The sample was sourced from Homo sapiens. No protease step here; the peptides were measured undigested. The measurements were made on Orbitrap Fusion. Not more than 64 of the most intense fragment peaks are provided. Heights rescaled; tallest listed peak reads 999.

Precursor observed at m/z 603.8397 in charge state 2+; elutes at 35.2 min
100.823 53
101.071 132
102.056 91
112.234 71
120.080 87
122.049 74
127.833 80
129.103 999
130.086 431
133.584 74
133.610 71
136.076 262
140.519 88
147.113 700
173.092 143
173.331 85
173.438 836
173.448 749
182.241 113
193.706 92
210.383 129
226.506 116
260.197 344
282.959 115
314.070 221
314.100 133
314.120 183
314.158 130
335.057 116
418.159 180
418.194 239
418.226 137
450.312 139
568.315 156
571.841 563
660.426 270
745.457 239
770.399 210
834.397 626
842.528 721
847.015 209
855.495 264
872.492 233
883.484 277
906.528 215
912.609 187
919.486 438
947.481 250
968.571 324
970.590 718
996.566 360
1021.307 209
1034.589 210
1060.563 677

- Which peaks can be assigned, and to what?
  Imm-Q (101.071), y1-H2O (129.103), y1-NH3 (130.086), y1 (147.113), b2 (173.092), y2 (260.197), y9++ (568.315), parent-CH4SO++ (571.841), y5 (660.426), b7-CH4SO (770.399), b7 (834.397), y7-CH4SO (842.528), b8-CH4SO (883.484), y7 (906.528), a8 (919.486), b8 (947.481), y8-CH4SO (970.590), b9-CH4SO (996.566), y8 (1034.589), b9 (1060.563)

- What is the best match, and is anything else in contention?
  #1 ATQM(ox)VRMILK (firm, 98%)

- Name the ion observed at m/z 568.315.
  You are looking at y9++ at m/z 568.315, which corresponds to the last 9 residues (TQMVRMILK), charge 2+.

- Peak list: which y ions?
  y1, y2, y5, y7, y8 and y9.